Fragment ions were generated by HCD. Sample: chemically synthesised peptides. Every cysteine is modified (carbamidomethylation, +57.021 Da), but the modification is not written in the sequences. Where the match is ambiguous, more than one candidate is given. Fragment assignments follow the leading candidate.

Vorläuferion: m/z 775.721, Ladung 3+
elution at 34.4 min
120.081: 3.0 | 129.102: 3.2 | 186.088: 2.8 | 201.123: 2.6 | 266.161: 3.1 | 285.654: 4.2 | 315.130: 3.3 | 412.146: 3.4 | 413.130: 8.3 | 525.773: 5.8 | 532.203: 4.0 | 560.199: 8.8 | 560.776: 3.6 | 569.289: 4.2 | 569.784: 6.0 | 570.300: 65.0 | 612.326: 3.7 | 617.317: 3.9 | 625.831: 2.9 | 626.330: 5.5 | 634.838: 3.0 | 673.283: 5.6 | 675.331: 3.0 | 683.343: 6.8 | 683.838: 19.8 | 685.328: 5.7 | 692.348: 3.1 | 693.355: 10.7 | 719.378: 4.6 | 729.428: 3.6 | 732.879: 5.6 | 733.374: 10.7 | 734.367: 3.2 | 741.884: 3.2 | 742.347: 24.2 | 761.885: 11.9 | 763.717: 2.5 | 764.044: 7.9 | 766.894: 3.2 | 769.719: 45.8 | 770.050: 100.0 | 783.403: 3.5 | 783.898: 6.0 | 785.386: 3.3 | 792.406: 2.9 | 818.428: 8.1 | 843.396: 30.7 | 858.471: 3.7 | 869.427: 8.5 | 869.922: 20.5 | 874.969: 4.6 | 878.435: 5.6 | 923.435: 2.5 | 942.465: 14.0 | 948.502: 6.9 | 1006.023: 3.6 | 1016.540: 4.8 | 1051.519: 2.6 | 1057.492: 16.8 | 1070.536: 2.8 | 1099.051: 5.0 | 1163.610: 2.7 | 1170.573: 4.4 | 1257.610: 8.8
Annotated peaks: 570.300 (y5); 285.654 (y5++); 685.328 (y6 +D); 742.347 (y7 +G); 843.396 (y8 +T); 942.465 (y9 +V); 1057.492 (y10 +D); 1170.573 (y11 +I); 1257.610 (y12 +S); 693.355 (y13++ +K); 761.885 (y14++ +H); 818.428 (y15++ +L); 874.969 (y16++ +L); 948.502 (y17++ +F); 1006.023 (y18++ +D); 1070.536 (y19++ +E); 1099.051 (y20++ +G); 186.088 (b2 +QG); 315.130 (b3 +E); 634.838 (b11++); 692.348 (b12++ +D); 741.884 (b13++ +V); 792.406 (b14++ +T); 878.435 (b16++ +GD); 412.146 (b4-H2O); 413.130 (b4-NH3); 560.199 (b5-NH3); 673.283 (b6-NH3); 785.386 (b7-H2O); 923.435 (b8-NH3); 1051.519 (b9-NH3); 525.773 (b9-H2O++); 569.289 (b10-H2O++); 569.784 (b10-NH3++); 625.831 (b11-H2O++); 683.343 (b12-H2O++); 683.838 (b12-NH3++); 732.879 (b13-H2O++); 733.374 (b13-NH3++); 783.403 (b14-H2O++); 783.898 (b14-NH3++); 869.427 (b16-H2O++); 869.922 (b16-NH3++); 769.719 (p-H2O+++); 770.050 (p-NH3+++); 201.123 (int SI); 266.161 (int HK); 120.081 (immonium F)
Rank 1: QGEDFLLHKSIDVTGDPNSPR, 99%
PTMs: none
Calculated mass: 2324.1397 Da
Intensity explained: 90%
Cleavages seen: 16 of 20
Residues whose order the peaks leave open: P17-R21